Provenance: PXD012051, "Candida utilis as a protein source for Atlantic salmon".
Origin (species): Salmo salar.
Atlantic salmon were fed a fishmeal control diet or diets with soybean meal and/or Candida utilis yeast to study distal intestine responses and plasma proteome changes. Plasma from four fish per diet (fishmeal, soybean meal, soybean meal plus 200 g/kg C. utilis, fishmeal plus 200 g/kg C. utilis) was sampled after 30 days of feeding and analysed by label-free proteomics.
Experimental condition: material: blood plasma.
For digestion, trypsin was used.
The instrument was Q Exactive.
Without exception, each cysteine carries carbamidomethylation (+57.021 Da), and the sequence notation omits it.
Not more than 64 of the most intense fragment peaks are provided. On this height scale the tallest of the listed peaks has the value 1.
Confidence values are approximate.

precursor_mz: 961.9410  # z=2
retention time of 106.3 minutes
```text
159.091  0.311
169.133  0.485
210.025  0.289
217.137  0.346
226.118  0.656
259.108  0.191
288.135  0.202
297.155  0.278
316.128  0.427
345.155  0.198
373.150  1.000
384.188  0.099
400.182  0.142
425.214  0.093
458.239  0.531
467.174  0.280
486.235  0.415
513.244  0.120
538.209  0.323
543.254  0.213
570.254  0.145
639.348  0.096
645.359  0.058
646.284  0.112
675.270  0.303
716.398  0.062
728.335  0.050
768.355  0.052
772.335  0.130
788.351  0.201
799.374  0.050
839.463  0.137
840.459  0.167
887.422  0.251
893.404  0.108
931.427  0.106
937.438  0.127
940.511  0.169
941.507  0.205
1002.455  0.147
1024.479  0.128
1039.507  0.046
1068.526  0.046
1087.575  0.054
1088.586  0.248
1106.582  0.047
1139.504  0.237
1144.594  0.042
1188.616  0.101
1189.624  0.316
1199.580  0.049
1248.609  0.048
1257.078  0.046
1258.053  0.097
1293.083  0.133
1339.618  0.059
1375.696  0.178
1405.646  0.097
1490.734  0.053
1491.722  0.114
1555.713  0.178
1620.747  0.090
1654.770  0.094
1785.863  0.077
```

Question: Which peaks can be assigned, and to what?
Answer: 467.17 -> y3 +CCK; 538.21 -> y4 +A; 675.27 -> y5 +H; 788.35 -> y6 +L; 887.42 -> y7 +V; 1002.46 -> y8 +D; 1139.50 -> y9 +H; 570.25 -> y9++; 1339.62 -> y11 +TV; 1555.71 -> y13 +SE; 1654.77 -> y14 +V; 893.40 -> y15++ +M; 1248.61 -> b11

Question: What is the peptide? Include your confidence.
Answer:
* HMVSETVHDVLHACCK, 99%

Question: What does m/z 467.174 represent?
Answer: What appears at m/z 467.174 is y3, namely the last 3 residues (CCK), charge 1+.